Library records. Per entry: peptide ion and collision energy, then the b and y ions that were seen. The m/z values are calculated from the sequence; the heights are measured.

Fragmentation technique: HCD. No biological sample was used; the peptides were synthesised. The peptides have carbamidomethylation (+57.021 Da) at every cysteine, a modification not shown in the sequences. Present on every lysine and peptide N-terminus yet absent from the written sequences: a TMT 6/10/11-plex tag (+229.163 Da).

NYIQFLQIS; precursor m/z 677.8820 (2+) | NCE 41
106.050 3 y(1)
219.134 6 y(2)
344.213 17 b(1)
507.276 67 b(2)
620.361 60 b(3)
748.419 100 b(4)
895.488 39 b(5)
1008.572 7 b(6)
1136.630 1 b(7)

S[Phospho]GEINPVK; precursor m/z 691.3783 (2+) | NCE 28
376.276 85 y(1)
397.169 51 b(1)
454.190 4 b(2)
475.344 6 y(2)
572.397 100 y(3)
583.233 31 b(3)
686.440 48 y(4)
696.317 28 b(4)
799.524 20 y(5)
810.360 35 b(5)
928.567 3 y(6)
985.588 20 y(7)
1006.481 8 b(7)

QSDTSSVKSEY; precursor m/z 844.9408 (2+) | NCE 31
358.229 48 b(1)
445.261 12 b(2)
560.288 100 b(3)
646.367 49 b(8)++
661.335 15 b(4)
689.883 24 b(9)++
748.367 15 b(5)
754.404 76 b(10)++
755.414 49 y(4)
835.399 24 b(6)
854.482 14 y(5)
934.468 26 b(7)
941.514 16 y(6)
1028.546 18 y(7)
1129.594 56 y(8)
1244.621 11 y(9)
1331.653 36 y(10)

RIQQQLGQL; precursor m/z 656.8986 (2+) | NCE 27
260.160 4 y(2)
386.271 4 b(1)
442.269 9 b(5)++
498.811 26 b(6)++
527.322 13 b(7)++
591.351 100 b(8)++
755.473 4 b(4)
883.531 4 b(5)
996.615 4 b(6)
1053.637 9 b(7)

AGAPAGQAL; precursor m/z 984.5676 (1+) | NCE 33
301.207 20 b(1)
331.198 1 y(3)
358.229 25 b(2)
388.219 2 y(4)
429.266 100 b(3)
459.256 1 y(5)
526.319 8 b(4)
556.309 41 y(6)
597.356 27 b(5)
627.346 4 y(7)
654.377 19 b(6)
684.367 2 y(8)
782.436 37 b(7)
853.473 20 b(8)

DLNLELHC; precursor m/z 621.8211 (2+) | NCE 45
179.048 16 y(1)
316.107 32 y(2)
345.197 42 b(1)
429.191 2 y(3)
458.281 27 b(2)
572.324 100 b(3)
685.408 40 b(4)
814.451 43 b(5)
927.535 3 b(6)

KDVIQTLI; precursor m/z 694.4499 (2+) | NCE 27
245.186 3 y(2)
346.234 2 y(3)
457.807 9 b(4)++
474.292 2 y(4)
521.837 27 b(5)++
572.361 59 b(6)++
587.428 1 b(1)
628.903 100 b(7)++
686.445 6 y(6)
702.455 3 b(2)
801.523 2 b(3)
914.608 4 b(4)
1042.666 3 b(5)